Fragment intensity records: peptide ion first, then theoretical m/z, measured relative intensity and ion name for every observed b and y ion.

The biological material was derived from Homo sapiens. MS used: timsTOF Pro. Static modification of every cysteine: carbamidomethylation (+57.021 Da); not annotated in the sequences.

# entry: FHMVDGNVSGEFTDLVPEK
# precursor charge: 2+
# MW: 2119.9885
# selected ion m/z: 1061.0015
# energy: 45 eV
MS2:
373.208=85 [y3]
416.175=100 [b3]
515.244=16 [b4]
630.270=86 [b5]
687.292=50 [b6]
700.388=89 [y6]
801.335=98 [b7]
900.403=82 [b8]
948.504=49 [y8]
1044.457=18 [b10]
1134.568=7 [y10]
1320.668=83 [y12]
1536.642=59 [b14]
1606.760=39 [y15]
//

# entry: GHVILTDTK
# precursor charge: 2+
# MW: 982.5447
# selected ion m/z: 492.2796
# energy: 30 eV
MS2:
294.156=100 [b3]
363.187=77 [y3]
407.240=47 [b4]
464.235=62 [y4]
577.319=61 [y5]
690.403=37 [y6]
736.399=50 [b7]
789.472=68 [y7]
//

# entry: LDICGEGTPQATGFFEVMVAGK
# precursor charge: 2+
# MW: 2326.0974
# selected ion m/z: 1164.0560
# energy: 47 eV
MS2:
342.202=62 [b3]
505.280=100 [y5]
604.349=59 [y6]
688.297=69 [b6]
745.319=34 [b7]
846.366=63 [b8]
880.460=43 [y8]
1084.550=73 [y10]
1142.515=45 [b11]
//